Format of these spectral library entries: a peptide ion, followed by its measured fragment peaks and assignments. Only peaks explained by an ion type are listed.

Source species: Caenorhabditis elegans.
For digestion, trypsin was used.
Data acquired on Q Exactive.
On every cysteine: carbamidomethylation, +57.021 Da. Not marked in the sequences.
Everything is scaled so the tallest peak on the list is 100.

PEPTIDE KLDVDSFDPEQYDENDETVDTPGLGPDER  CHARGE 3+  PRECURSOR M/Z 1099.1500
304.16   32.3 = y2
355.16   3.7 = PEQ internal
420.71   15.0 = y8^2
516.24   5.4 = y4
571.31   6.1 = b5
573.26   49.7 = y5
633.25   4.7 = PEQYD internal
686.35   4.9 = y6
743.36   14.0 = y7
840.42   100.0 = y8
920.43   55.3 = b8
941.46   33.0 = y9
1056.49   45.9 = y10
1146.55   5.0 = b10
1155.56   14.6 = y11
1256.60   19.4 = y12
1274.59   13.6 = b11
1385.66   6.1 = y13
1437.65   13.3 = b12
Chance of being right: 99%

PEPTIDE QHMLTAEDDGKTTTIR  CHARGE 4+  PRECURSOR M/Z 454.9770
145.10   8.4 = TA-28 internal
155.08   5.1 = TA-18 internal
173.09   21.6 = TA internal
175.12   24.0 = y1
186.12   17.2 = y3-18^2
201.09   12.5 = AE internal
248.11   19.9 = b2-18
249.10   52.7 = b2-17
266.13   24.9 = b2
288.20   15.5 = y2
297.64   9.6 = b5-17^2
332.67   2.4 = b6-18^2
360.22   6.2 = y6^2
379.15   14.9 = b3-18
380.14   28.8 = b3-17
388.74   24.9 = y7^2
389.25   39.0 = y3
397.17   45.0 = b3
446.25   29.3 = y8^2
490.30   32.9 = y4
494.76   10.8 = y9-18^2
503.76   58.3 = y9^2
510.25   13.9 = b4
559.28   54.8 = y10-18^2
568.28   41.4 = y10^2
591.35   100.0 = y5
603.80   43.1 = y11^2
654.32   13.6 = y12^2
664.32   7.3 = b6-18
682.33   7.2 = b6
719.45   9.6 = y6
776.47   20.2 = y7
891.49   9.3 = y8
988.50   4.4 = y9-18
1006.51   12.8 = y9
1135.56   1.6 = y10
Chance of being right: 99%